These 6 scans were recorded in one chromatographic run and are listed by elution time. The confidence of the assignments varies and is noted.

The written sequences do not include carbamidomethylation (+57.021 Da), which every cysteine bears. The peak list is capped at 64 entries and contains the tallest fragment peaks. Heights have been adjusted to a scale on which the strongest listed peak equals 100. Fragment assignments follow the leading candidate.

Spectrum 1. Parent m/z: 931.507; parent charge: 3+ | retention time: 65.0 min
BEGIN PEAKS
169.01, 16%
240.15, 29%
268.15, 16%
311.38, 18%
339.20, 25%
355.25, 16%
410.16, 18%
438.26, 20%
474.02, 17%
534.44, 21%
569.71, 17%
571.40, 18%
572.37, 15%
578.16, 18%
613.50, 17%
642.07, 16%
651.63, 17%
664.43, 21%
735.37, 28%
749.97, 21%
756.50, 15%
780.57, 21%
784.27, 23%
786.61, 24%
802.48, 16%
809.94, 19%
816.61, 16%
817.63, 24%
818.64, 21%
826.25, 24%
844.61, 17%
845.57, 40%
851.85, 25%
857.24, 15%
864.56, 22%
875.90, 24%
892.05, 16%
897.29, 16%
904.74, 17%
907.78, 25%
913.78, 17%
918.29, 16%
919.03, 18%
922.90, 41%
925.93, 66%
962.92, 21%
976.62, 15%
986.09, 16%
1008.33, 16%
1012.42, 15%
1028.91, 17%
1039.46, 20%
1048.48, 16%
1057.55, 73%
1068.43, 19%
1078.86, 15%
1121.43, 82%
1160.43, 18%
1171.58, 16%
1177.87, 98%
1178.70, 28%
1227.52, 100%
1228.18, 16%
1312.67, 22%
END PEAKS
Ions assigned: 1312.67 y12, 1028.91 y19++, 1057.55 y20++, 1121.43 y21++, 1177.87 y22++, 1227.52 y23++, 907.78 y26+++, 169.01 b2, 240.15 b3, 339.20 b4, 438.26 b5, 1039.46 b20++, 845.57 b17-H2O++ or y24-H2O+++
Best candidate: APAVVIQGSNEREAGEVQIKDLIAGAR at M+1, 25%; or APAVVIQGSNEREAGEVQ[+0.9840]IKDLIAGAR, 20%; or APAVVIQGSN[+0.9840]EREAGEVQIKDLIAGAR, 5%
Neutral mass: 2791.499 Da (M+1 peak)

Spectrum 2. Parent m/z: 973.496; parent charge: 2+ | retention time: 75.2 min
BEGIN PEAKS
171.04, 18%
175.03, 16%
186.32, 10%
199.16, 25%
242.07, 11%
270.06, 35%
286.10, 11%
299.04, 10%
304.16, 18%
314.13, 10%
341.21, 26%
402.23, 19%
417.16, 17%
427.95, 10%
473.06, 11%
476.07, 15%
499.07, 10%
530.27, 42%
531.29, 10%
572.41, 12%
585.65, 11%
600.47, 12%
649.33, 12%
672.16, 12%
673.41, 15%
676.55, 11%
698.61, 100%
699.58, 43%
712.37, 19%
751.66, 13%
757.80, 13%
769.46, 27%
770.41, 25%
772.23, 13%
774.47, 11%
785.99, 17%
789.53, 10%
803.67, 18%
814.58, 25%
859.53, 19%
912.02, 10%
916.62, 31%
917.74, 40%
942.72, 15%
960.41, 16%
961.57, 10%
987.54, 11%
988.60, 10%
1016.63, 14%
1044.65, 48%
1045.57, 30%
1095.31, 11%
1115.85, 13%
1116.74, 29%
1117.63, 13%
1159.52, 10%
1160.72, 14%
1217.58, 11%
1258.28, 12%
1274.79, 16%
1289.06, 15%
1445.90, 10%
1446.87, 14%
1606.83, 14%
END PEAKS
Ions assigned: none made
Best candidate: unknown
Neutral mass: 1944.977 Da

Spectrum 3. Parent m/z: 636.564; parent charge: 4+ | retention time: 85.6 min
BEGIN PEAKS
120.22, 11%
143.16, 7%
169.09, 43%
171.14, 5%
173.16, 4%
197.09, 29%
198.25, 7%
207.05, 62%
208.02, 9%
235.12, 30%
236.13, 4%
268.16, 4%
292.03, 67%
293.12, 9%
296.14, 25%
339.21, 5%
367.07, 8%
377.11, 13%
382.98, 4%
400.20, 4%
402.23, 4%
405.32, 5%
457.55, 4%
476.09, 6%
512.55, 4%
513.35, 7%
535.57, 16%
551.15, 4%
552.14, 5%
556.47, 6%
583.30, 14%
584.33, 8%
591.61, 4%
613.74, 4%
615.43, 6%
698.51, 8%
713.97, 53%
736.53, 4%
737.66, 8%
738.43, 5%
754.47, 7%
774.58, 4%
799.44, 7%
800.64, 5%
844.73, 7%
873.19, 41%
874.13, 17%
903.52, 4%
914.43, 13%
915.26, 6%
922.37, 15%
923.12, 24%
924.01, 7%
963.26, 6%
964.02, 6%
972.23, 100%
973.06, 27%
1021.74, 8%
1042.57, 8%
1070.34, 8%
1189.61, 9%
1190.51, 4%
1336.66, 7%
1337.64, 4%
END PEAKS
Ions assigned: 583.30 y5, 698.51 y6, 914.43 y8, 1042.57 y9, 1189.61 y10, 1336.66 y11, 737.66 y12++, 844.73 y14++, 922.37 y16++, 972.23 y17++, 1021.74 y18++, 1070.34 y19++, 713.97 y19+++, 235.12 b2, 292.03 b3, 405.32 b4, 535.57 b11++, 207.05 a2, 377.11 a4, 873.19 b16++ or y15++, 120.22 F immonium, 915.26 y8 M+1, 1190.51 y10 M+1, 1337.64 y11 M+1
Best candidate: SFGLPVVVGVN[+0.9840]HFFQDTDAEHAR, 75%; or SFGLPVVVGVNHFFQ[+0.9840]DTDAEHAR, 20%
The fragments leave the site open.
Protein match: Formate--tetrahydrofolate ligase (fhs, A9VZT0); Neutral mass: 2542.227 Da

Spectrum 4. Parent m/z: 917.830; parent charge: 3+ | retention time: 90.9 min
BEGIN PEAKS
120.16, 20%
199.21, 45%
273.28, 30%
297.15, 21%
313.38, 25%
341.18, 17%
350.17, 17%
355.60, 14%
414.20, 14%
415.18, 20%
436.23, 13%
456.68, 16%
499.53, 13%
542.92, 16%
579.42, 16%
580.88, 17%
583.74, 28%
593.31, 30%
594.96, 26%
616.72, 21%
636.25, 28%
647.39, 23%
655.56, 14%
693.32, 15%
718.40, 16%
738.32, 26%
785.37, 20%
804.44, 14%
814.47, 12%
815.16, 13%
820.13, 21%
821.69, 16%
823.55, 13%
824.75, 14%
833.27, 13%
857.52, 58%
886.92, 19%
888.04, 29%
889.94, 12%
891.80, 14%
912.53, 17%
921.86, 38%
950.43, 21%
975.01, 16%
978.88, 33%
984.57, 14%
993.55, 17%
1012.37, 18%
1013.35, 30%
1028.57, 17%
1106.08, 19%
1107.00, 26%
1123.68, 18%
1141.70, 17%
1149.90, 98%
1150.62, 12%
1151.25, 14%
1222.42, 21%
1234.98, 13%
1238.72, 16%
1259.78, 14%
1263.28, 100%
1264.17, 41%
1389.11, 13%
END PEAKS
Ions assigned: 857.52 y8, 821.69 y15++, 921.86 y17++, 1013.35 y19++, 1106.08 y21++, 1149.90 y22++, 1234.98 y24++, 823.55 y24+++, 1263.28 y25++, 341.18 b4, 655.56 b7, 891.80 b18++, 436.23 b5-H2O, 718.40 b15-H2O++, 199.21 a2
Best candidate: IIGGLSNAALEAVEDRN[+0.9840]GLAVAEQALR, 80%
Neutral mass: 2750.468 Da

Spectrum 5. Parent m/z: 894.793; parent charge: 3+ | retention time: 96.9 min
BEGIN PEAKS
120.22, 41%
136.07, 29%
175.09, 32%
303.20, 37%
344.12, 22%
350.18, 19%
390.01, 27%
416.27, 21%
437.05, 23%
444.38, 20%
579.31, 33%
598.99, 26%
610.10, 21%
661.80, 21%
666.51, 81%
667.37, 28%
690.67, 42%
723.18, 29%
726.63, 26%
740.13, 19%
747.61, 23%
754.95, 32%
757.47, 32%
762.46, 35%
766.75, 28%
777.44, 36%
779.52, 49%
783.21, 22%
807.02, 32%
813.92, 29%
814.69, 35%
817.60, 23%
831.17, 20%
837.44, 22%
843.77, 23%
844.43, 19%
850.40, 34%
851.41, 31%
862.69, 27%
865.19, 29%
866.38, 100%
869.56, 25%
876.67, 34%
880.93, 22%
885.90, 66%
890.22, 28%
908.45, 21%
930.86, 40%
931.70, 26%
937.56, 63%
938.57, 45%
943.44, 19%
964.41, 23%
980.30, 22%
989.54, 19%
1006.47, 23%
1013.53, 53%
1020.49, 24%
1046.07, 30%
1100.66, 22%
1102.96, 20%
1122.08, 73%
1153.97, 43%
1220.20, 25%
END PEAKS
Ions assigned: 175.09 y1, 303.20 y2, 416.27 y3, 579.31 y4, 666.51 y5, 779.52 y6, 850.40 y7, 937.56 y8, 1100.66 y9, 777.44 b8, 876.67 b9, 989.54 b10, 120.22 F immonium, 136.07 Y immonium, 667.37 y5 M+1, 938.57 y8 M+1
Best candidate: IHDLGAGLVLDDFGTGYSAISYLQR at M+1, 99%
Mods: none; Elemental formula: C121H185N31O38; Matched intensity: 30%; Neutral mass: 2681.357 Da (M+1 peak); Order not shown by the fragments: I1-L8, D11-G16

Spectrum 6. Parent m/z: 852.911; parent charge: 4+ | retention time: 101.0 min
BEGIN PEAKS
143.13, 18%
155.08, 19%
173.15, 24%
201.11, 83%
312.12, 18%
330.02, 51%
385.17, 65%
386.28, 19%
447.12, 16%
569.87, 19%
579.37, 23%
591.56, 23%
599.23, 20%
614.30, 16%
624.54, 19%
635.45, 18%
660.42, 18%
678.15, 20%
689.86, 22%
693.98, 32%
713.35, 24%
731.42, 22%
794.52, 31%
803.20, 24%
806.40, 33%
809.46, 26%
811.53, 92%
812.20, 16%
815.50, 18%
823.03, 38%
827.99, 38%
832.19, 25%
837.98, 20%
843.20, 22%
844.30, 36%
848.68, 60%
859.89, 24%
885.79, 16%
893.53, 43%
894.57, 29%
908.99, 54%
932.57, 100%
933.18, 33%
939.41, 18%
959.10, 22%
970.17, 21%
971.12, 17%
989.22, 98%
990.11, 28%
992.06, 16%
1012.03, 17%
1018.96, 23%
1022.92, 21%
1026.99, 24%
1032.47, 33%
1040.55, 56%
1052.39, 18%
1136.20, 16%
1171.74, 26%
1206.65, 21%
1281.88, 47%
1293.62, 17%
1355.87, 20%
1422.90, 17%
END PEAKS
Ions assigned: 385.17 y3, 579.37 y5, 893.53 y8, 1040.55 y9, 859.89 y14++, 959.10 y16++, 1032.47 y17++, 811.53 y20+++, 908.99 y22+++, 932.57 y23+++, 989.22 y25+++, 1026.99 y26+++, 201.11 b2, 330.02 b3, 312.12 b3-H2O, 173.15 a2, 794.52 y13++ or b14++, 386.28 y3 M+1, 894.57 y8 M+1
Best candidate: AEELGIAYEPDRFPTMFWDVFGEQGHPIR at M+1, 99%
Mods: none; Elemental formula: C157H223N39O45S; Matched intensity: 46%; Neutral mass: 3407.615 Da (M+1 peak); Order not shown by the fragments: A1-E2, G5-I6, Y8-E9, P10-R12, P14-T15, M16-V20, G22-Q24, G25-H26, P27-R29

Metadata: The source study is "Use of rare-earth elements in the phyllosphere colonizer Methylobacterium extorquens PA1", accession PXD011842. Sample: Methylorubrum extorquens PA1. Recorded for this sample: strain: PA1; material: bacterial cells. Cleaved with trypsin. The measurements used Orbitrap Fusion as the mass spectrometer and HCD for fragmentation. Fragment tolerance: 0.5 m/z.